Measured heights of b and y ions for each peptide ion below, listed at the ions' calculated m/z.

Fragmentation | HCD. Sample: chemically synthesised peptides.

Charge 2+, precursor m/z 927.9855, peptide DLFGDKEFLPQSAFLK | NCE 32
147.1128: 242 y1; 229.1183: 281 b2; 260.1969: 268 y2; 376.1867: 78 b3;
407.2653: 238 y3; 433.2082: 53 b4; 478.3024: 117 y4; 548.2351: 61 b5;
565.3344: 172 y5; 581.7926: 23 b10^2; 645.8219: 15 b11^2; 654.3715: 68 y11^2;
676.3301: 55 b6; 689.3379: 46 b12^2; 693.3930: 34 y6; 711.8850: 16 y12^2;
740.3958: 76 y13^2; 790.4457: 1000 y7; 805.3727: 206 b7; 813.9299: 184 y14^2;
870.4720: 47 y15^2; 903.5298: 211 y8; 952.4411: 161 b8; 1050.5983: 247 y9;
1065.5251: 479 b9; 1179.6409: 221 y10; 1290.6365: 28 b11; 1307.7358: 89 y11;
1422.7627: 21 y12; 1448.7056: 41 b13; 1479.7842: 109 y13; 1595.7740: 38 b14

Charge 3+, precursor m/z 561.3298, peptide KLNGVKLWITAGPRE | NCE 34
148.0604: 295 y1; 242.1863: 75 b2; 304.1616: 7 y2; 315.6639: 22 y6^2;
356.2292: 43 b3; 377.2527: 52 b7^2; 401.2143: 68 y3; 413.2507: 17 b4;
458.2358: 322 y4; 465.2456: 17 y8^2; 470.2924: 121 b8^2; 512.3191: 182 b5;
526.8344: 70 b9^2; 529.2729: 370 y5; 585.8351: 41 y10^2; 612.8768: 13 b11^2;
630.3206: 1000 y6; 635.3693: 10 y11^2; 640.4141: 89 b6; 663.8801: 38 y12^2;
720.9016: 156 y13^2; 743.4046: 368 y7; 753.4981: 84 b7; 777.4435: 117 y14^2;
929.4839: 163 y8; 1042.5680: 68 y9; 1170.6630: 32 y10

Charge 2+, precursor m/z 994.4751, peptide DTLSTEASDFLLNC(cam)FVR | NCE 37
175.1190: 825 y1; 217.0819: 705 b2; 274.1874: 232 y2; 330.1660: 189 b3;
421.2558: 260 y3; 581.2864: 333 y4; 695.3293: 639 y5; 808.4134: 810 y6;
921.4975: 479 y7; 1068.5659: 1000 y8; 1183.5929: 428 y9; 1270.6249: 736 y10;
1341.6620: 834 y11; 1470.7046: 385 y12; 1571.7522: 281 y13; 1658.7843: 223 y14

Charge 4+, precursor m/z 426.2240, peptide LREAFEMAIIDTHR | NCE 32
156.5926: 30 y2^2; 175.1190: 366 y1; 207.1164: 128 y3^2; 252.1451: 37 y6^3;
270.1924: 81 b2; 312.1779: 91 y2; 321.1719: 196 y5^2; 377.7140: 105 y6^2;
399.2350: 158 b3; 413.2256: 519 y3; 413.2325: 519 y7^2; 470.2722: 583 b4;
478.7527: 25 y8^2; 528.2525: 767 y4; 617.3406: 431 b5; 641.3365: 1000 y5;
746.3832: 521 b6; 754.4206: 200 y6; 825.4577: 165 y7; 877.4236: 41 b7;
948.4608: 39 b8

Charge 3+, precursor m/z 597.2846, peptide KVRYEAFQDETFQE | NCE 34
148.0604: 1000 y1; 228.1707: 13 b2; 374.2110: 20 b6^2; 384.2718: 40 b3;
447.7452: 101 b7^2; 511.7745: 184 b8^2; 569.2880: 530 b9^2; 633.8093: 272 b10^2;
676.3777: 81 b5; 684.3331: 219 b11^2; 747.4148: 127 b6; 757.8674: 54 b12^2;
1022.5418: 95 b8; 1137.5687: 55 b9; 1266.6113: 21 b10

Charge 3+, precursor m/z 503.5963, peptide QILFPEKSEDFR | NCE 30
175.1190: 23 y1; 242.1499: 48 b2; 322.1874: 660 y2; 355.2340: 8 b3;
391.1956: 67 y6^2; 437.2143: 53 y3; 455.7169: 24 y7^2; 504.2433: 1000 y8^2;
566.2569: 61 y4; 577.7775: 212 y9^2; 634.3195: 83 y10^2; 653.2889: 366 y5;
781.3839: 187 y6; 910.4265: 91 y7; 1007.4792: 124 y8

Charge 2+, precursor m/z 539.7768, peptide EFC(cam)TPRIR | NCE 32
175.1190: 517 y1; 271.1821: 121 y4^2; 277.1183: 131 b2; 288.2030: 74 y2;
321.7059: 56 y5^2; 401.7213: 227 y6^2; 437.1489: 90 b3; 444.3041: 12 y3;
475.2555: 1000 y7^2; 538.1966: 16 b4; 541.3569: 241 y4; 642.4045: 122 y5;
791.3505: 131 b6; 802.4352: 157 y6; 904.4346: 114 b7; 949.5037: 10 y7

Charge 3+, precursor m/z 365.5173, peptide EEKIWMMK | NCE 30
147.1128: 930 y1; 205.1005: 17 y3^2; 278.1533: 1000 y2; 409.1938: 732 y3;
409.1993: 732 b6^2; 418.7297: 25 y6^2; 595.2731: 239 y4; 708.3572: 75 y5

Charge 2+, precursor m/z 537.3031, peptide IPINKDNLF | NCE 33
166.0863: 311 y1; 211.1441: 281 b2; 279.1703: 62 y2; 324.2282: 13 b3;
393.2133: 10 y3; 398.2216: 150 b7^2; 438.2711: 18 b4; 454.7636: 8 b8^2;
480.7611: 1000 y8^2; 566.3661: 15 b5; 636.3351: 87 y5; 750.3781: 500 y6;
795.4359: 318 b7; 863.4622: 341 y7; 908.5200: 36 b8; 960.5149: 257 y8

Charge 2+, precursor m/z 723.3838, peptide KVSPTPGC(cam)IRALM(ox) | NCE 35
166.0532: 301 y1; 228.1707: 359 b2; 279.1373: 52 y2; 315.2027: 514 b3;
412.2554: 26 b4; 467.2359: 837 y8^2; 506.2755: 67 y4; 513.3031: 116 b5;
517.7597: 171 y9^2; 548.8002: 26 b10^2; 566.2861: 93 y10^2; 609.8021: 179 y11^2;
619.3596: 66 y5; 640.8608: 70 b12^2; 659.3363: 89 y12^2; 779.3903: 73 y6;
827.4080: 22 b8; 836.4117: 186 y7; 933.4645: 1000 y8; 940.4921: 23 b9;
1034.5122: 147 y9; 1131.5649: 479 y10; 1218.5969: 343 y11; 1317.6654: 70 y12

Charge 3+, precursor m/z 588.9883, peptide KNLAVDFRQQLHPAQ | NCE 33
147.0764: 506 y1; 218.1135: 109 y2; 243.1452: 91 b2; 315.1663: 1000 y3;
356.2292: 79 b3; 427.2664: 49 b4; 452.2252: 66 y4; 526.3348: 23 b5;
536.7985: 27 b9^2; 562.8016: 413 y9^2; 565.3093: 9 y5; 600.8278: 103 b10^2;
620.3151: 36 y10^2; 641.3617: 224 b6; 657.3699: 205 b11^2; 669.8493: 59 y11^2;
693.3679: 13 y6; 705.3679: 155 y12^2; 725.8993: 439 b12^2; 761.9099: 124 y13^2;
788.4301: 28 b7; 809.9443: 50 b14^2; 818.9313: 176 y14^2; 1072.5898: 25 b9;
1239.6229: 12 y10; 1313.7324: 19 b11

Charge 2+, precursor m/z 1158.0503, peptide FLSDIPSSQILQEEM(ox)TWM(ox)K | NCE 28
147.1128: 22 y1; 261.1598: 232 b2; 294.1482: 99 y2; 348.1918: 48 b3;
463.2187: 781 b4; 480.2275: 93 y3; 576.3028: 395 b5; 581.2752: 62 y4;
728.3106: 71 y5; 734.8442: 14 y11^2; 847.4196: 25 b8; 857.3532: 87 y6;
870.4026: 1000 y14^2; 926.9446: 100 y15^2; 975.4782: 85 b9; 986.3958: 187 y7;
1027.9741: 22 y17^2; 1088.5623: 116 b10; 1114.4543: 183 y8; 1201.6464: 41 b11;
1227.5385: 247 y9; 1329.7048: 19 b12; 1340.6224: 100 y10; 1468.6810: 19 y11;
1555.7131: 26 y12; 1642.7451: 21 y13; 1739.7979: 192 y14

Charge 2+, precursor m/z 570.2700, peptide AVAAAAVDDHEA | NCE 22
171.1128: 1000 b2; 219.0975: 8 y2; 242.1499: 877 b3; 313.1870: 688 b4;
343.1430: 7 y6^2; 356.1565: 41 y3; 378.6616: 7 y7^2; 384.2242: 650 b5;
414.1801: 92 y8^2; 449.6987: 61 y9^2; 455.2613: 402 b6; 461.2249: 3 b10^2;
471.1834: 102 y4; 485.2173: 437 y10^2; 525.7462: 41 b11^2; 534.7515: 52 y11^2;
554.3297: 141 b7; 586.2103: 448 y5; 669.3566: 19 b8; 685.2787: 638 y6;
756.3159: 908 y7; 784.3835: 5 b9; 827.3530: 850 y8; 898.3901: 510 y9;
921.4424: 8 b10; 969.4272: 987 y10; 1068.4956: 5 y11

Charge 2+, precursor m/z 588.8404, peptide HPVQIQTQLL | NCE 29
132.1019: 387 y1; 235.1190: 78 b2; 245.1860: 484 y2; 288.1686: 91 b5^2;
352.1979: 262 b6^2; 402.7218: 350 b7^2; 462.2459: 208 b4; 523.2931: 213 b9^2;
575.3300: 396 b5; 703.3886: 643 b6; 804.4363: 204 b7; 932.4948: 1000 b8